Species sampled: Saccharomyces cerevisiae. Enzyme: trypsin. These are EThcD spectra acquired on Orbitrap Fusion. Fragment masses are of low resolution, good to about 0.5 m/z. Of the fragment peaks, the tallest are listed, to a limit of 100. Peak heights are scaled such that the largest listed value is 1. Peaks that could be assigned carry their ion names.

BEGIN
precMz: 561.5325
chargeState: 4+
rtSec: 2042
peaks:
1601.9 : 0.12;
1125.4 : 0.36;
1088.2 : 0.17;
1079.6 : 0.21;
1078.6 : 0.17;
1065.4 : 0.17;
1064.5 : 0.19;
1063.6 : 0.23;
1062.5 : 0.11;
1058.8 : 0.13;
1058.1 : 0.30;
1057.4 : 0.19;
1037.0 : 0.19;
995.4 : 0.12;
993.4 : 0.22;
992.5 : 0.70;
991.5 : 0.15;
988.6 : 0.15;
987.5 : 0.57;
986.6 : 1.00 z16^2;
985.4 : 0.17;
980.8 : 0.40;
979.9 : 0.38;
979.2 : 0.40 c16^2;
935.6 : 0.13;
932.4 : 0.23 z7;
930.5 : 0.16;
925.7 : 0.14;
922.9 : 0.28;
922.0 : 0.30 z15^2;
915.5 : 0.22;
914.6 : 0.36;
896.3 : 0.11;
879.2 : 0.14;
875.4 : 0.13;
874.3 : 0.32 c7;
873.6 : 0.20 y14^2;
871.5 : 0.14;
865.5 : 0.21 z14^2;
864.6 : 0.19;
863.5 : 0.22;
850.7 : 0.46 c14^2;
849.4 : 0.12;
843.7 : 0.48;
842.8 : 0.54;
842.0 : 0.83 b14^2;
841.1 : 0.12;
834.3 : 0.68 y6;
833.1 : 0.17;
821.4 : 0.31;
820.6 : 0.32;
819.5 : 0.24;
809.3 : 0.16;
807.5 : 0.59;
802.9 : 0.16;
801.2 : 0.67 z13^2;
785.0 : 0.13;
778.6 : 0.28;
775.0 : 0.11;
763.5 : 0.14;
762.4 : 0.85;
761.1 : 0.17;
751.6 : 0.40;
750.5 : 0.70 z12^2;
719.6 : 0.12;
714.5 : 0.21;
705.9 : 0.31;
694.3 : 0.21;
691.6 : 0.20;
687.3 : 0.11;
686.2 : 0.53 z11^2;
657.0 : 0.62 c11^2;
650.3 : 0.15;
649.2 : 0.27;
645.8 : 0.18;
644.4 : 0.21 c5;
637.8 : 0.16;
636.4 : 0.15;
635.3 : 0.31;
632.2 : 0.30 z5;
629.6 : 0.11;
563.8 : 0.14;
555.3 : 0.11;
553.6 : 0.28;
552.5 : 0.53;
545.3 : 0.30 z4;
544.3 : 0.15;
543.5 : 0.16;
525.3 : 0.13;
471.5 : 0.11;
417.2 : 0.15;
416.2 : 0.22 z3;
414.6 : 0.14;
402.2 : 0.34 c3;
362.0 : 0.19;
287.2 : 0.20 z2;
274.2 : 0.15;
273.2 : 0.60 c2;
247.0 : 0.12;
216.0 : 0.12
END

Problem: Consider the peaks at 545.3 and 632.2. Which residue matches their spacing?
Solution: Gap of 86.9 observed, consistent with residue mass 87.0 for serine (S).

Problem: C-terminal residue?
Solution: Lysine, K.

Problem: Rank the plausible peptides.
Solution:
1) RVELETELTSHNWSEERK (99%)